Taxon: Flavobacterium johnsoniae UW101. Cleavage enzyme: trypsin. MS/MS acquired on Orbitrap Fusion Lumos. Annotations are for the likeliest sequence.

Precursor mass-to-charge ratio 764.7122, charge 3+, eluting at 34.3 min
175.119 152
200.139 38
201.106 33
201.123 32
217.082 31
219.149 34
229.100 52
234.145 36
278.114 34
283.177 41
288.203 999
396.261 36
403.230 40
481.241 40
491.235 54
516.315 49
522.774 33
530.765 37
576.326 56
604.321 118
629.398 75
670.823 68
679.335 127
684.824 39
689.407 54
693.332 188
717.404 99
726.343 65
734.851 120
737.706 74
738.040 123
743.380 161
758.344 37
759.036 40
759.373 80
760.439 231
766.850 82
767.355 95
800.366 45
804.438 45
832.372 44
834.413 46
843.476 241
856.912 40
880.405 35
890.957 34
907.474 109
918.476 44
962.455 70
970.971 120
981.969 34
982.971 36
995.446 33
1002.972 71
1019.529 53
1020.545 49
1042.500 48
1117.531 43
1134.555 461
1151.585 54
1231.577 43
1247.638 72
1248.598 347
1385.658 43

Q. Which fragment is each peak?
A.
y1+ 175.119
IS internal 201.123
TD internal 217.082
YN internal 278.114
y2+ 288.203
y3+ 403.230
b4+ 491.235
y4+ 516.315
y8++ 522.774
a5+ 576.326
b5+ 604.321
y5+ 629.398
b13-NH3++ 684.824
a6+ 689.407
b13++ 693.332
b6+ 717.404
precursor-CH4SO+++ 743.380
b14-NH3++ 758.344
precursor-NH3+++ 759.036
precursor-NH3+++ 13C 759.373
y6+ 760.439
b14++ 766.850
b14++ 13C 767.355
b7+ 804.438
b15++ 832.372
y7-CH4SO+ 843.476
b16-NH3++ 880.405
y7+ 907.474
b9+ 918.476
b18++ 1002.972
b10+ 1019.529
b11-NH3+ 1117.531
b11+ 1134.555
b12-NH3+ 1231.577
b12+ 1248.598
b13+ 1385.658

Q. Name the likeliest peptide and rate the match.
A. RGYNIISGGTDNHM[Oxidation]MLIDLR (confidence 0.99)